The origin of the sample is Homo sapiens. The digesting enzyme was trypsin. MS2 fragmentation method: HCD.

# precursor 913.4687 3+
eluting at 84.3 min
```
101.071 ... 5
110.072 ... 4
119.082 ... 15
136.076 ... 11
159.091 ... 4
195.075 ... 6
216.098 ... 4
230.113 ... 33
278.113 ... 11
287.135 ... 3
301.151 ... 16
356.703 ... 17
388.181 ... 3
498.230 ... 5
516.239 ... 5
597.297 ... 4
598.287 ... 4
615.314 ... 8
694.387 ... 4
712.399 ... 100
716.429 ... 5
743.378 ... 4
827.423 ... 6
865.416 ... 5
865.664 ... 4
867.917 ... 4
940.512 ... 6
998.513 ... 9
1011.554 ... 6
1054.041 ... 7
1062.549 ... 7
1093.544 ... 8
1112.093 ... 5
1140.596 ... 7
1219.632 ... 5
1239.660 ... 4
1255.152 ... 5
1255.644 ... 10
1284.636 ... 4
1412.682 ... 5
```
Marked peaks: 712.399 y7, 356.703 y7^2, 827.423 y8, 940.512 y9, 1011.554 y10, 1140.596 y11, 1239.660 y12, 998.513 y20^2, 1062.549 y21^2, 1112.093 y22^2, 1219.632 y24^2, 1255.152 y25^2, 230.113 b2, 301.151 b3, 388.181 b4, 516.239 b5, 615.314 b6, 743.378 b7, 694.387 y7-H2O, 1054.041 y21-NH3^2, 498.230 b5-H2O, 597.297 b6-H2O, 598.287 b6-NH3, 216.098 int. SQ, 287.135 int. QAS, 101.071 imm Q, 1255.644 y25^2 M+1
Putative IDs:
1. TQASQVQGLGSLEEAVEALDPPGDKAK: 90%
Mods: none
Theoretical neutral mass: 2737.3770 Da
Mass error: +2.6 ppm
Taxon: Homo sapiens
Observed mass: 2737.384 Da
Residues the ladder does not order: T1-Q2, G8-A15, P21-K27